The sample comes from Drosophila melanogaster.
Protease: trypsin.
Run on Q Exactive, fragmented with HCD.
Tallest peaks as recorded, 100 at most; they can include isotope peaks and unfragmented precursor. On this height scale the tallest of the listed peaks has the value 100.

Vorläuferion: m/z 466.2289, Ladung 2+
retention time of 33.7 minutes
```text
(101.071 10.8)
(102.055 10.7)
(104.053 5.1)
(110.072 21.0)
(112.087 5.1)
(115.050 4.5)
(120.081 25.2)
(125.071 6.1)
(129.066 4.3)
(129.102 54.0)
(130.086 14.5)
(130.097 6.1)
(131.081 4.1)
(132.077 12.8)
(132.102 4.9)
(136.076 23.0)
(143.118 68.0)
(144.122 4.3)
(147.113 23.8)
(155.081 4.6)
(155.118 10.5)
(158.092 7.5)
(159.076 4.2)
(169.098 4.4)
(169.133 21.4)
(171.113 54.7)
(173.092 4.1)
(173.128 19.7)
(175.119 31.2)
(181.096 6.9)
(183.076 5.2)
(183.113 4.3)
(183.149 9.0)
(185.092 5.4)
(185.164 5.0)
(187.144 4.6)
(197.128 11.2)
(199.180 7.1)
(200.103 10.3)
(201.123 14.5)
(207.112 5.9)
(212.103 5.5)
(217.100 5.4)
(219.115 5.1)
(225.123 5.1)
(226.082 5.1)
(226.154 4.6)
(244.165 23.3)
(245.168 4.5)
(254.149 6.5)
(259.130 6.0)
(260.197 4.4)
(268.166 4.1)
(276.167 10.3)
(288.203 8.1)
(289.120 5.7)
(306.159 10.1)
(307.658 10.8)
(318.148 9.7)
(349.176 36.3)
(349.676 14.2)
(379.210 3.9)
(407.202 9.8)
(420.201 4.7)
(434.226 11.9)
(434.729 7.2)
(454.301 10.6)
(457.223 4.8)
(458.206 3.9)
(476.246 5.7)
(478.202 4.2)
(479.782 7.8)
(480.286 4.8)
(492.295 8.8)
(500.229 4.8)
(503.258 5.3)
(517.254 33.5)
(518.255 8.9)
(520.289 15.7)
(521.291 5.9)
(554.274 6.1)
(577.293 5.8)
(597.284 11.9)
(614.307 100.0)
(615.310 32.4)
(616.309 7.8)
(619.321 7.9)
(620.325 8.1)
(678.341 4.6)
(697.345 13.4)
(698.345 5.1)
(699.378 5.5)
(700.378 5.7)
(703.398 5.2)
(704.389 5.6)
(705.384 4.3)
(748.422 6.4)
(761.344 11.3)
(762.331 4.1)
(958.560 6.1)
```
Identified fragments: 175.12 y1, 306.16 y2, 420.20 y3, 517.25 y4, 259.13 y4++, 614.31 y5, 307.66 y5++, 761.34 y6, 171.11 b2, 318.15 b3, 158.09 y1-NH3, 500.23 y4-NH3, 597.28 y5-NH3, 697.35 y6-CH4SO, 254.15 b3-CH4SO, 143.12 a2, 434.23 parent-CH4SO++, 457.22 parent-H2O++, 104.05 Imm-M, 112.09 Imm-R-NH3, 144.12 a2 iso1, 434.73 parent-CH4SO++ iso1, 518.26 y4 iso1, 615.31 y5 iso1, 616.31 y5 iso2, 698.35 y6-CH4SO iso1
First choice: GIM(+15.99)PPNMR
Assignment confidence: 99%
Calculated monoisotopic mass: 930.4415 Da
Mass error: +1.8 ppm
Explained intensity: 41%
Cleavages seen: 6 of 7
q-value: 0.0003
Protein's organism: Drosophila melanogaster
Neutral mass: 930.443 Da
Order not shown by the fragments: G1-I2